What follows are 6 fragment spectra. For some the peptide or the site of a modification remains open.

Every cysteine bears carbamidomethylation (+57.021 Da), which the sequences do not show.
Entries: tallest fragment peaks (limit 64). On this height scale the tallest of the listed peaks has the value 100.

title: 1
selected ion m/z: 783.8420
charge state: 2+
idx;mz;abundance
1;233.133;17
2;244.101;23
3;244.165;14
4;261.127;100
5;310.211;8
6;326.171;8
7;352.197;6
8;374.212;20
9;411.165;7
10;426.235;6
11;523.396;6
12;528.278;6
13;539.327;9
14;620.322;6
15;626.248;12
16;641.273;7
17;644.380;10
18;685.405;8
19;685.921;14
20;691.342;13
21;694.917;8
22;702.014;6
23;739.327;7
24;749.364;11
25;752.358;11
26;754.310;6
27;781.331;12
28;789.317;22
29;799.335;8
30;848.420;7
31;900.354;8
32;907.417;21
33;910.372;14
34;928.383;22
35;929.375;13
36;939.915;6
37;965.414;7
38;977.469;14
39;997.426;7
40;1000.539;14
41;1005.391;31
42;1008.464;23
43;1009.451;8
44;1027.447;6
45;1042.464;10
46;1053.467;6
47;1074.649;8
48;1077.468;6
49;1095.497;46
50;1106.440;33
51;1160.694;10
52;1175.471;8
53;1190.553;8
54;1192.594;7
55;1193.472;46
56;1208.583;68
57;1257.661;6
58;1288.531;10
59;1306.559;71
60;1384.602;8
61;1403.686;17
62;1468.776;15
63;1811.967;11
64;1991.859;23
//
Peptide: LM[+15.9949]LSTSEYSQS[+79.9663]PK
Chance of being right: 98%
Monoisotopic mass: 1565.6684 Da
Precursor error: +0.6 ppm
Matched intensity: 57%
Backbone bonds with an ion: 8 of 12
Taxon: Homo sapiens
Neutral mass: 1565.669 Da
Stretches of unproven order: L1-M2, S6-E7, S9-Q10, P12-K13
Peak assignments: b2 = 261.127, y11 = 1306.559, y11-H3PO4 = 1208.583, y10-H3PO4 = 1095.497, y10 = 1193.472, y9 = 1106.440, y8 = 1005.391, y9-H3PO4 = 1008.464, y6 = 789.317, y8-H3PO4 = 907.417, b3 = 374.212, a2 = 233.133, y2 = 244.165, y6-H3PO4 = 691.342, y5 = 626.248, y7-H2O = 900.354, y10-H2O = 1175.471, b3-CH4SO = 310.211, y3 = 411.165, y5-H3PO4 = 528.278

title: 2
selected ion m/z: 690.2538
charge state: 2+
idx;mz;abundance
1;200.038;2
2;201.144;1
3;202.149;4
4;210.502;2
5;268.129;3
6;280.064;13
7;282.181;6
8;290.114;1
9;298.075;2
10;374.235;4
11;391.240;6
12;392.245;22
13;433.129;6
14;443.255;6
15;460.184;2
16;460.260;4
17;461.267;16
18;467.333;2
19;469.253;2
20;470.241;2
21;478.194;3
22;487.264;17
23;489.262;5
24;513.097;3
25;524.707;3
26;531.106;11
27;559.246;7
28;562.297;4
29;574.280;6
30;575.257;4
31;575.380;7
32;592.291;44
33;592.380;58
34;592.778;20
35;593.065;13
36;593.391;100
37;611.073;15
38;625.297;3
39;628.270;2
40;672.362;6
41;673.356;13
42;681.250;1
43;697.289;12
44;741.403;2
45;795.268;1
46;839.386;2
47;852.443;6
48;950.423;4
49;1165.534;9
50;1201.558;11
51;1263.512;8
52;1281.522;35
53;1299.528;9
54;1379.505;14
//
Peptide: SEDARS[+79.9663]S[+79.9663]PSQR
Chance of being right: 85%
Monoisotopic mass: 1378.4916 Da
Precursor error: +1.1 ppm
Matched intensity: 10%
Backbone bonds with an ion: 3 of 10
Taxon: Homo sapiens
Neutral mass: 1378.493 Da
Stretches of unproven order: S1-D3, A4-R5, P8-R11
Peak assignments: y4 = 487.264, precursor = 1379.505, b5 = 559.246, y8-H3PO4 = 950.423, y8²⁺ = 524.707, b6-H3PO4 = 628.270, y4-NH3 = 470.241, y4-H2O = 469.253, precursor-H2O²⁺ = 681.250, b7-H3PO4 = 795.268

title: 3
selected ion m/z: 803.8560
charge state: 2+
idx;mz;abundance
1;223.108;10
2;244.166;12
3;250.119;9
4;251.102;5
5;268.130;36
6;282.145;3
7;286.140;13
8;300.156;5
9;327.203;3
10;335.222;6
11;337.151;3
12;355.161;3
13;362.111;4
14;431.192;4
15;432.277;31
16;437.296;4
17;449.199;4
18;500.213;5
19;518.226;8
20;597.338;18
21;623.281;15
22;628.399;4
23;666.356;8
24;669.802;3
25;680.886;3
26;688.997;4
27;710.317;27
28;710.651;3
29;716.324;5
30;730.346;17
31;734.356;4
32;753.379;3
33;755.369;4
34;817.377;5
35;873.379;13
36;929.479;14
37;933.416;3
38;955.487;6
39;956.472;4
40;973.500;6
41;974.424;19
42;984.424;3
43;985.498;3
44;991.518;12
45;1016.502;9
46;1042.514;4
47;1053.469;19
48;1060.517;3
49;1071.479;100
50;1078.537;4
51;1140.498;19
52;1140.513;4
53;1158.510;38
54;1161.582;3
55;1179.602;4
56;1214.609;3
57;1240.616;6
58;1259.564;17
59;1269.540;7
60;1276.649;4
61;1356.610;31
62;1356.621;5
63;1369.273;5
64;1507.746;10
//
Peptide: YSPTSPTYSPTT[+79.9663]PK
Chance of being right: 90%
Could also be: YSPTSPTYSPT[+79.9663]TPK (prob. 10%)
Monoisotopic mass: 1605.6964 Da
Precursor error: +0.7 ppm
Matched intensity: 62%
Backbone bonds with an ion: 9 of 13
Taxon: Homo sapiens
Neutral mass: 1605.697 Da
Stretches of unproven order: Y1-S2, P10-T12, P13-K14
Peak assignments (best match): y9 = 1071.479, y10 = 1158.510, SPT-H2O internal = 268.130, y12 = 1356.610, y6 = 710.317, y10-H2O = 1140.498, y8 = 974.424, y9-H2O = 1053.469, y11 = 1259.564, y5 = 623.281, y7 = 873.379, SPT internal = 286.140, y2 = 244.166, a2 = 223.108, b5-H2O = 518.226, y9-H3PO4 = 973.500, b2 = 251.102, b7-H2O = 716.324, b4-H2O = 431.192, b4 = 449.199, b9 = 984.424, y12-H2O²⁺ = 669.802, y11-H3PO4 = 1161.582, y10-H3PO4 = 1060.517, y3-H3PO4 = 327.203

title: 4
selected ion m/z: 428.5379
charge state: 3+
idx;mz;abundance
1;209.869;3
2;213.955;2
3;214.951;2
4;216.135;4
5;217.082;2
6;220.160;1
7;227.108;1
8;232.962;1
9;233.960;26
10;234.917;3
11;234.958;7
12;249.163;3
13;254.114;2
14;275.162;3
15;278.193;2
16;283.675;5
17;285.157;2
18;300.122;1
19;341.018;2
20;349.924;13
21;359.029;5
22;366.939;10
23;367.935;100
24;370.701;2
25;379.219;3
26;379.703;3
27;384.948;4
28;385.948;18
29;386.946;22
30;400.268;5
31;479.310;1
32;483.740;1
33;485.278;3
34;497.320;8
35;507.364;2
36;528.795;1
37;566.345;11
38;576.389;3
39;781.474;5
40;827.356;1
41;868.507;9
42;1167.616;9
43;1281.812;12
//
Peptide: ESTSSKS[+79.9663]PPRK
Chance of being right: 98%
Monoisotopic mass: 1282.5918 Da
Precursor error: +0.0 ppm
Matched intensity: 17%
Backbone bonds with an ion: 4 of 10
Taxon: Homo sapiens
Neutral mass: 1282.592 Da
Stretches of unproven order: E1-S2, S4-S7, P9-K11
Peak assignments: y5-H3PO4 = 566.345, y8-H3PO4 = 868.507, y4 = 497.320, y3 = 400.268, y7-H3PO4 = 781.474, y5-H3PO4²⁺ = 283.675, y9-H3PO4²⁺ = 485.278, y4²⁺ = 249.163, b2 = 217.082, y8²⁺ = 483.740, b3-H2O = 300.122, y4-H2O = 479.310, y10-H3PO4²⁺ = 528.795

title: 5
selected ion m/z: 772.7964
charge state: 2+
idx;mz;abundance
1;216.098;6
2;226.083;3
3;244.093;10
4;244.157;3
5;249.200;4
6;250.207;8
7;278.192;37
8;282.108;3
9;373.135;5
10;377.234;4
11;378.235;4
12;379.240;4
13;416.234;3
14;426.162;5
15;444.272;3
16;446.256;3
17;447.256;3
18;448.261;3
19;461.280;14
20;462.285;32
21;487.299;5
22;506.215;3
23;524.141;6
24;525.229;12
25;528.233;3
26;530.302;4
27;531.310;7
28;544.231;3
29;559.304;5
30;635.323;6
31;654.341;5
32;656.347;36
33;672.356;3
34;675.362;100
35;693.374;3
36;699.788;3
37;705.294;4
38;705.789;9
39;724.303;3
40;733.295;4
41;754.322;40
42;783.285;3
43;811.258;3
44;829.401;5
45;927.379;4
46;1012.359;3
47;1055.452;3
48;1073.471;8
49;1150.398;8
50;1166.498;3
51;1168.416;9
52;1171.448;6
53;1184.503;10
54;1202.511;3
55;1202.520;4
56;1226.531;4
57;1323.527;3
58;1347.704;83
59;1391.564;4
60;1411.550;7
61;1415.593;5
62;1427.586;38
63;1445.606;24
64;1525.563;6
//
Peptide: S[+79.9663]DQDSDSDQPSRK
Chance of being right: 60%
Neutral mass: 1543.578 Da
Peak assignments: y4 = 487.299

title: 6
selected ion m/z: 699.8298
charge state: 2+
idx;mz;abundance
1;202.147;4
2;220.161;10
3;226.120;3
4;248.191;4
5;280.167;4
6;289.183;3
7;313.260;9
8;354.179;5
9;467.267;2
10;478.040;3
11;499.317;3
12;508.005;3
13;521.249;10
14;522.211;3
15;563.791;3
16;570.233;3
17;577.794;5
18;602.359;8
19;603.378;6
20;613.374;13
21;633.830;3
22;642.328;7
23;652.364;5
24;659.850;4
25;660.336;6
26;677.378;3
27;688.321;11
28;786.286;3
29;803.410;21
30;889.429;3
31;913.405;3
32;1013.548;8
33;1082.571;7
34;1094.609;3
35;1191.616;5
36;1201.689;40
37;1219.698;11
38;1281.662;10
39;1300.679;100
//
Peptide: HS[+79.9663]GSSHLPQQLK
Chance of being right: 70%
Could also be: HSGSS[+79.9663]HLPQQLK (prob. 10%); HSGS[+79.9663]SHLPQQLK (prob. 5%)
Taxon: Homo sapiens
Neutral mass: 1397.645 Da
Peak assignments (best match): y5 = 613.374, b7-H3PO4 = 688.321, b10-H3PO4²⁺ = 521.249, b11-H3PO4²⁺ = 577.794, b7 = 786.286, y10 = 1094.609, b10²⁺ = 570.233, y8-NH3²⁺ = 467.267

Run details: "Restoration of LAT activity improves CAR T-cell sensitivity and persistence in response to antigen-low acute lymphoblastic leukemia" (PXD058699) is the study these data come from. The biological material was derived from Homo sapiens. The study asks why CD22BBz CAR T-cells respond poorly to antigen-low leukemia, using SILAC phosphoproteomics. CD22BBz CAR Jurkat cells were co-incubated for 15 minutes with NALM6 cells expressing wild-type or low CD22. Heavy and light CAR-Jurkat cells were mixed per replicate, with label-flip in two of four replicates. Protease: trypsin. Data were collected on Q Exactive HF-X. Processing: isotope clusters collapsed and converted to charge 1; other peaks left as measured.